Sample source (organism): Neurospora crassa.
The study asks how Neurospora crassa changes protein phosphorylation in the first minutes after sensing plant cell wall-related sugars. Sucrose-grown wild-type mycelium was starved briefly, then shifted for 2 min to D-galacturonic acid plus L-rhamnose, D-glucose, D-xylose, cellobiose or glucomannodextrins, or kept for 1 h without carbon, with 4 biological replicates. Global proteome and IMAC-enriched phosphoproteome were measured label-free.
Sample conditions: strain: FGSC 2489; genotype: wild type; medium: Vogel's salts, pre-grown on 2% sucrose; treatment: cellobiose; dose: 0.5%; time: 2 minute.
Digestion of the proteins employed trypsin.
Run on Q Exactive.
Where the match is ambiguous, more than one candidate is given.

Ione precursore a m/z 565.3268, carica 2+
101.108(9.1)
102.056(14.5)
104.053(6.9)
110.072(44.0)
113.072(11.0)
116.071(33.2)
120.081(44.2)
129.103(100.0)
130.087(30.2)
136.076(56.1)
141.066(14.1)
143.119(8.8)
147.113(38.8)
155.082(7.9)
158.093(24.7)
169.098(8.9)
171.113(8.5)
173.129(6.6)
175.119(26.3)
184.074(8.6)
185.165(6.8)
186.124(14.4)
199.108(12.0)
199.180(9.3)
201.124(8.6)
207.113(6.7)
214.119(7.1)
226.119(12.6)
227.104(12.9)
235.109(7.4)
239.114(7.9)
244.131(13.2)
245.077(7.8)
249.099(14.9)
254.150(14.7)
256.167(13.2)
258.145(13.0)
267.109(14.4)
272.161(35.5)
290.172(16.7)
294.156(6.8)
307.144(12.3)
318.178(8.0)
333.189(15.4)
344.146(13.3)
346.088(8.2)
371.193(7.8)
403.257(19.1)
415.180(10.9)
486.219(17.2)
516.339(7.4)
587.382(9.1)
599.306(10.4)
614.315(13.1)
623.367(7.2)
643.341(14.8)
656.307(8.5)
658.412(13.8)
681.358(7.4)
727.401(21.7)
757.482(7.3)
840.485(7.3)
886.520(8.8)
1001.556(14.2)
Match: KDEVAALLE(+14.02)K [strong, 90%]
Modified residues: methylation on E9 | Molecular formula: C50H88N12O17 | Protein match: Elongation factor 2 (cot-3, Q96X45) | Protein positions: 294-303 | Species: Neurospora crassa | Measured neutral mass: 1128.639 Da
Peak annotations:
ion	m/z
a1	101.108
imm(E)	102.056
y1-H2O	129.103
y1-NH3	130.087
y1	147.113
b2-H2O	226.119
b2-NH3	227.104
b2	244.131
internal AAL	256.167
y2-H2O	272.161
y2	290.172
internal DEV	344.146
internal EVAA	371.193
y3	403.257
y4	516.339
y5	587.382
b6	614.315
y6	658.412
b7	727.401
y7	757.482
b8	840.485
y8	886.520
y9	1001.556